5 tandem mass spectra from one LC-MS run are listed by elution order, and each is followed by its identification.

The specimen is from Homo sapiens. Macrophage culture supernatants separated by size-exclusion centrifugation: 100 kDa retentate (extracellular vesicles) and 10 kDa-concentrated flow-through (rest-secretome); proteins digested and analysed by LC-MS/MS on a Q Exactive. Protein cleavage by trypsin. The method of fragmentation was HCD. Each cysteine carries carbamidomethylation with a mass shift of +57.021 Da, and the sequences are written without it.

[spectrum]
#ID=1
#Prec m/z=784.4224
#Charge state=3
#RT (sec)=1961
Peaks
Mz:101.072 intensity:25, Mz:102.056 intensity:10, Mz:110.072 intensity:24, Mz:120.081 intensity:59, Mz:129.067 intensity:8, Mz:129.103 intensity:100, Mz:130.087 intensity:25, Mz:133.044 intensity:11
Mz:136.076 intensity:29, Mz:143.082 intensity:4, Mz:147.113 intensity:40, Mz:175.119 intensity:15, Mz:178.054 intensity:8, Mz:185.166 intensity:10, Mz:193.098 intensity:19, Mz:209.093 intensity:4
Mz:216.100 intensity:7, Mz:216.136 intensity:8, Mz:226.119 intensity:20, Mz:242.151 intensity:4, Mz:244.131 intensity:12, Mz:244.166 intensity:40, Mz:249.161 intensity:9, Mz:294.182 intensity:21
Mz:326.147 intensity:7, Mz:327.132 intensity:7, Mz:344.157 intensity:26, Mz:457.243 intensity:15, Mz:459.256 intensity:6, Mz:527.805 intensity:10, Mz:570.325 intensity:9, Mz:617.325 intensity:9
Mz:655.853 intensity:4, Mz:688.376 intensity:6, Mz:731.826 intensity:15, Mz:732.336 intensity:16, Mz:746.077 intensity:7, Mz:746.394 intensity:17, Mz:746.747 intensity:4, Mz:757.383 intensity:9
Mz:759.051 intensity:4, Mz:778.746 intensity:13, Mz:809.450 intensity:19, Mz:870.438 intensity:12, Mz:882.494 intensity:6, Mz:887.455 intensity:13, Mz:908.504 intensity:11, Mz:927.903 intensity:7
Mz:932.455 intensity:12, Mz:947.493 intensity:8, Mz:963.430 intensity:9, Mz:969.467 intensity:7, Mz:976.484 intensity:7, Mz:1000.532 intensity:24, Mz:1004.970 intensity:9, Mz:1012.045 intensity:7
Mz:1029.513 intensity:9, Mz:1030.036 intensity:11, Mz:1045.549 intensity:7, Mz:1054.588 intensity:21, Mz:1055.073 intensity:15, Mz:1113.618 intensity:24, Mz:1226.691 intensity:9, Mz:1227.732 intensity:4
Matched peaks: y(1) +K at 147.113 | y(2) +F at 294.182 | y(9) at 1054.588 | y(9)++ at 527.805 | y(12)++ +FSS at 688.376 | y(15)++ +FQL at 882.494 | y(19)+++ at 746.077 | b(2) +DK at 244.131 | b(4) +SK at 459.256 | y(1)-H2O at 129.103 | y(1)-NH3 at 130.087 | y(18)-H2O++ at 1045.549 | b(2)-H2O at 226.119 | b(13)-H2O++ at 757.383 | a(2) at 216.136 | prec-NH3+++ at 778.746 | immonium Q at 101.072 | immonium E at 102.056 | immonium H at 110.072 | immonium F at 120.081
Suggested sequence: DKSKEFQLFSSPHGKDLLFK, probability 90%
PTMs: none
Monoisotopic mass: 2350.2321 Da
Intensity explained: 45%
Backbone bonds with an ion: 8 of 19
Source protein: Serotransferrin (TF, P02787)
Stretches of unproven order: S3-K4, F6-L8, F9-S11, P12-L18

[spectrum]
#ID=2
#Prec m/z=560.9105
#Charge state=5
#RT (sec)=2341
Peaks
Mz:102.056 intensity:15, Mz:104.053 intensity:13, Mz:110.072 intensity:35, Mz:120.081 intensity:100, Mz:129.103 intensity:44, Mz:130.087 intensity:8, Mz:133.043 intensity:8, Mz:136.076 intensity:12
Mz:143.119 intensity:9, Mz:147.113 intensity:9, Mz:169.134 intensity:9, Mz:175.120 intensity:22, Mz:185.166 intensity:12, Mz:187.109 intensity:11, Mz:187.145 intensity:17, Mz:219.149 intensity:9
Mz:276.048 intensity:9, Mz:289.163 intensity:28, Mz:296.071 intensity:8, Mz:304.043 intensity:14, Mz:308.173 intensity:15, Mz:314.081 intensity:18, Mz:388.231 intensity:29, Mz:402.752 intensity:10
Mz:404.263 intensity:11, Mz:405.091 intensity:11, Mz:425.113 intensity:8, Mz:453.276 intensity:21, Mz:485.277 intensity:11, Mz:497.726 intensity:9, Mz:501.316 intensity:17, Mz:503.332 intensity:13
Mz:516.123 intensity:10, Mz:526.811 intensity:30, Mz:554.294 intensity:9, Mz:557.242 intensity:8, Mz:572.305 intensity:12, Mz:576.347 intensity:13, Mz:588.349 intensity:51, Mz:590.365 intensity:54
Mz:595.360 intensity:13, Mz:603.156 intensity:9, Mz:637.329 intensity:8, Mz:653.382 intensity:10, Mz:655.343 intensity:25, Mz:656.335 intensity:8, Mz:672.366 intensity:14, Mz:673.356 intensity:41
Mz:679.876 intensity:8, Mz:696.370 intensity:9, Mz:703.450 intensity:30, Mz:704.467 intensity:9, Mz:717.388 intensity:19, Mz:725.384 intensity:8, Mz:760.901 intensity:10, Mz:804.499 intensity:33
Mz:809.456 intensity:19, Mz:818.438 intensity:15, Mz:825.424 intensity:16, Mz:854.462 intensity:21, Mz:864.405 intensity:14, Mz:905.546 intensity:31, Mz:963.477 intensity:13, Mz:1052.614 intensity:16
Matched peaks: y(1) +R at 175.120 | y(3) +TK at 404.263 | y(4) +V at 503.332 | y(5) +S at 590.365 | y(6) +L at 703.450 | y(7) +T at 804.499 | y(7)++ at 402.752 | y(8) +T at 905.546 | y(8)++ at 453.276 | y(9) +F at 1052.614 | y(9)++ at 526.811 | y(10)++ +V at 576.347 | y(15)++ at 854.462 | y(18)+++ +GIH at 672.366 | b(4) at 485.277 | b(5) +S at 572.305 | b(6) +T at 673.356 | b(13)++ at 725.384 | b(14)++ +A at 760.901 | b(15)++ +E at 825.424 | b(5)-H2O at 554.294 | b(6)-H2O at 655.343 | int SV at 187.109 | int GIH at 308.173 | int PVCAE at 557.242 | immonium E at 102.056 | immonium H at 110.072 | immonium F at 120.081 | immonium C(cam) at 133.043
Suggested sequence: KQLDSTIGIHPVCAEVFTTLSVTKR, probability 99%
PTMs: only the fixed ones
Monoisotopic mass: 2799.4953 Da
Intensity explained: 56%
Backbone bonds with an ion: 16 of 24
Source protein: Thioredoxin reductase 1, cytoplasmic (TXNRD1, Q16881)
Stretches of unproven order: K1-D4, G8-H10, P11-C13, T23-K24

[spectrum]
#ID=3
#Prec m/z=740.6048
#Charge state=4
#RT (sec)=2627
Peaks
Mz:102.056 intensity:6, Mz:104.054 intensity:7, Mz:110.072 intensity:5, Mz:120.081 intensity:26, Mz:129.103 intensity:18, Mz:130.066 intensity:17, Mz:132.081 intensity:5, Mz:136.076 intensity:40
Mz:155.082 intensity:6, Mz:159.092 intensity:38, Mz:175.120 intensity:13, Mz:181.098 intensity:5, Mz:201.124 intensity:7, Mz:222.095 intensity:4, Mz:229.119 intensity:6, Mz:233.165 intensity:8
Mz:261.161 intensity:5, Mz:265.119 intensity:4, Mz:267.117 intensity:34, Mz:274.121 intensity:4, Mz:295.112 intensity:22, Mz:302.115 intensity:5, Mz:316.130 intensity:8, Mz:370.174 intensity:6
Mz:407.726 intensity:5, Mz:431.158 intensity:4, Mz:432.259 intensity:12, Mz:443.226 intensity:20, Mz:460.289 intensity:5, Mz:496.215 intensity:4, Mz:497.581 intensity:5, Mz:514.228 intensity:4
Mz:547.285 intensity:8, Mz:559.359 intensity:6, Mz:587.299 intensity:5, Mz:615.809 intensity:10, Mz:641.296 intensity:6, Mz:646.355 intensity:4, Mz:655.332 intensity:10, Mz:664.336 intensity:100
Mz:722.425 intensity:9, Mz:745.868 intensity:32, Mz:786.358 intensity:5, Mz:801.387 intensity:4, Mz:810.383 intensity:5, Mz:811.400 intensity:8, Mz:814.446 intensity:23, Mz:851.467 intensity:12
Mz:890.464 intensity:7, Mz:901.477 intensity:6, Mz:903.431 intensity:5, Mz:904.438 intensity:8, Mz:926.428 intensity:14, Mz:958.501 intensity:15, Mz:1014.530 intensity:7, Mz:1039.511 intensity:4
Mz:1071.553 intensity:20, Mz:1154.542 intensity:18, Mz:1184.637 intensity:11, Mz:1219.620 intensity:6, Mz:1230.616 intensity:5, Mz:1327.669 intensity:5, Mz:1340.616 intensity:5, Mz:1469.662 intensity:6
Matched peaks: y(1) +R at 175.120 | y(3) +KE at 432.259 | y(4) +D at 547.285 | y(5) +V at 646.355 | y(7) +PA at 814.446 | y(7)++ at 407.726 | y(8) +S at 901.477 | y(9) +G at 958.501 | y(11)++ +SQ at 587.299 | y(12) +G at 1230.616 | y(12)++ at 615.809 | y(13) +P at 1327.669 | y(13)++ at 664.336 | y(13)+++ at 443.226 | y(14)++ +Y at 745.868 | y(14)+++ at 497.581 | y(15)++ +E at 810.383 | y(16)++ +W at 903.431 | b(5) at 641.296 | b(7) +GL at 811.400 | b(8) +D at 926.428 | b(9) +L at 1039.511 | b(10) +D at 1154.542 | b(11) +W at 1340.616 | b(12) +E at 1469.662 | y(13)-H2O++ at 655.332 | y(15)-H2O++ at 801.387 | b(3)-H2O++ at 181.098 | int PG at 155.082 | int LD-CO at 201.124 | int LD at 229.119 | int DW-CO at 274.121 | int DW at 302.115 | int WE at 316.130 | int PGSQ at 370.174 | int DWE at 431.158 | int PGSQGS at 514.228 | immonium E at 102.056 | immonium F at 120.081 | immonium Y at 136.076 | immonium W at 159.092
Suggested sequence: KYSFDGLDLDWEYPGSQGSPAVDKER, probability 99%
PTMs: none
Monoisotopic mass: 2958.3672 Da
Intensity explained: 69%
Backbone bonds with an ion: 17 of 25
Source protein: Chitotriosidase-1 (CHIT1, Q13231)
Stretches of unproven order: K1-D5, G6-L7, S16-Q17, P20-A21, K24-E25

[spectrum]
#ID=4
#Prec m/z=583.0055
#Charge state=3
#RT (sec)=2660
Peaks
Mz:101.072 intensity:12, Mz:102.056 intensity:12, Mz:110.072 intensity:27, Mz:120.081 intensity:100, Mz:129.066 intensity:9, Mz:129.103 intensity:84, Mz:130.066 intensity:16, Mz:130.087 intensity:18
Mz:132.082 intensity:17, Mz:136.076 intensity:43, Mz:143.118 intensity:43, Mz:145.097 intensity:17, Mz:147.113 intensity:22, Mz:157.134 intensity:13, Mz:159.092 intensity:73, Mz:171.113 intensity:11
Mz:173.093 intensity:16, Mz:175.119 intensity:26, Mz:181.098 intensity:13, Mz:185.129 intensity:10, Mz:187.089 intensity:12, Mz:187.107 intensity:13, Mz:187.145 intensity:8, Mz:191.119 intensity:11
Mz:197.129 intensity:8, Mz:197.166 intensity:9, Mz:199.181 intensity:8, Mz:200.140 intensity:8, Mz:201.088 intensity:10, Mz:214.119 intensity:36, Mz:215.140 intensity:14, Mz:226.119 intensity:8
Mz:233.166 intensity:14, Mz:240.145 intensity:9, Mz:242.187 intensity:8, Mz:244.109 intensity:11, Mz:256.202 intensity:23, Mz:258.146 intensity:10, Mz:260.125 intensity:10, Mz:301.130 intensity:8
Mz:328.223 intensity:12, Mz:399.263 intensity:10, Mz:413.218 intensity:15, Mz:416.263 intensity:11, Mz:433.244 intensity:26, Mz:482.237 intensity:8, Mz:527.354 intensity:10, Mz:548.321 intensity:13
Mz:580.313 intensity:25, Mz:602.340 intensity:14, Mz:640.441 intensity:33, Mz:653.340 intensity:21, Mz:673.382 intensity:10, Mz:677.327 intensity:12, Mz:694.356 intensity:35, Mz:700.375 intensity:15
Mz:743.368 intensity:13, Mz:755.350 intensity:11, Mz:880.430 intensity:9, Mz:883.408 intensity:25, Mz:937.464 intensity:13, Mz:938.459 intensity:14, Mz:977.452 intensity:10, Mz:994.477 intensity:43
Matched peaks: y(1) +K at 147.113 | y(4) +GTQ at 433.244 | y(5) +F at 580.313 | y(6) +N at 694.356 | y(7) +W at 880.430 | y(8) +G at 937.464 | y(9) +G at 994.477 | b(2) +LK at 242.187 | b(6) at 640.441 | y(1)-H2O at 129.103 | y(1)-NH3 at 130.087 | y(2)-NH3 at 258.146 | y(6)-NH3 at 677.327 | y(9)-NH3 at 977.452 | int GGW at 301.130 | int TLL at 328.223 | int TLLA at 399.263 | immonium Q at 101.072 | immonium F at 120.081 | immonium W at 159.092
Suggested sequence: LKTLLAIGGWNFGTQK, probability 99%
PTMs: none
Monoisotopic mass: 1745.9828 Da
Intensity explained: 46%
Backbone bonds with an ion: 9 of 15
Source protein: Chitotriosidase-1 (CHIT1, Q13231)
Stretches of unproven order: L1-K2, T3-A6, G13-Q15

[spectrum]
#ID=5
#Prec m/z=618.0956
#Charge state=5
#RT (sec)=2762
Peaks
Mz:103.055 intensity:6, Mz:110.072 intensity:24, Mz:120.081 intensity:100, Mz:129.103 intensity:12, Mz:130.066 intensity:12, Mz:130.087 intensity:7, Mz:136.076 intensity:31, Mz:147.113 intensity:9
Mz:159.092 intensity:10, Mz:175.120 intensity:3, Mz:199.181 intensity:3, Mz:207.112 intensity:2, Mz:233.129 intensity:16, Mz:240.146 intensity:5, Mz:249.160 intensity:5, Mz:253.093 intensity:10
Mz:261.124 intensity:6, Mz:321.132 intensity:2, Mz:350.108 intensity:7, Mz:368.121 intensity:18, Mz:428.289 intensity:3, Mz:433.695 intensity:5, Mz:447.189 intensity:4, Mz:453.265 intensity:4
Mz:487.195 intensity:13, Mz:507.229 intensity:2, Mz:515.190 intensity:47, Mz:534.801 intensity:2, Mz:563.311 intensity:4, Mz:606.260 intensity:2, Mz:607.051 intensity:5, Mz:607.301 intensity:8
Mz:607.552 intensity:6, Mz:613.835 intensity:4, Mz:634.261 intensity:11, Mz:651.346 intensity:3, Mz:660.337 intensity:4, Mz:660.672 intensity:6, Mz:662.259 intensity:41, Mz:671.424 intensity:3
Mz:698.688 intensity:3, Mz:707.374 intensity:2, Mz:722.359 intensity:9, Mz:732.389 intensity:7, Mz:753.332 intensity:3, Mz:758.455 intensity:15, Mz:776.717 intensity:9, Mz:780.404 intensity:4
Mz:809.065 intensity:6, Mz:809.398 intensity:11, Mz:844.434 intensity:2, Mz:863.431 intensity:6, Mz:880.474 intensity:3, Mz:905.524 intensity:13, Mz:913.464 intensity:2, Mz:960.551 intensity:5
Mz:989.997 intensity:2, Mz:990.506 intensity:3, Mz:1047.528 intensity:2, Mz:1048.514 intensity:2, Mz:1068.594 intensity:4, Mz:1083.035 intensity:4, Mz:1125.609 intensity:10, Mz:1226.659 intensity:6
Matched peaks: y(1) +K at 147.113 | y(4) +PAL at 428.289 | y(6) +SR at 671.424 | y(7) +S at 758.455 | y(8) +F at 905.524 | y(8)++ at 453.265 | y(9) +Y at 1068.594 | y(9)++ at 534.801 | y(10) +G at 1125.609 | y(10)++ at 563.311 | y(11) +T at 1226.659 | y(11)++ at 613.835 | y(13)++ +FW at 780.404 | y(14)++ +Q at 844.434 | y(17)++ +GPH at 989.997 | y(17)+++ at 660.337 | y(18)+++ +D at 698.688 | y(19)++ +A at 1083.035 | y(19)+++ at 722.359 | y(20)+++ +Y at 776.717 | y(21)+++ +P at 809.065 | b(2) +HD at 253.093 | b(3) +D at 368.121 | b(4) +F at 515.190 | b(5) +F at 662.259 | y(1)-H2O at 129.103 | y(1)-NH3 at 130.087 | b(3)-H2O at 350.108 | a(4) at 487.195 | a(5) at 634.261 | int PY-CO at 233.129 | int PY at 261.124 | int PYAD at 447.189 | int DFFP at 507.229 | immonium H at 110.072 | immonium F at 120.081 | immonium Y at 136.076 | immonium W at 159.092 | y(17)+++ isotope at 660.672 | y(21)+++ isotope at 809.398 | y(17)++ isotope at 990.506
Suggested sequence: HDDFFPYADGPHQFWTGYFSSRPALK, probability 99%
PTMs: none
Monoisotopic mass: 3085.4147 Da
Intensity explained: 83%
Backbone bonds with an ion: 18 of 25
Source protein: Lysosomal alpha-mannosidase (MAN2B1, O00754)
Stretches of unproven order: H1-D2, G10-H12, F14-W15, S21-R22, P23-L25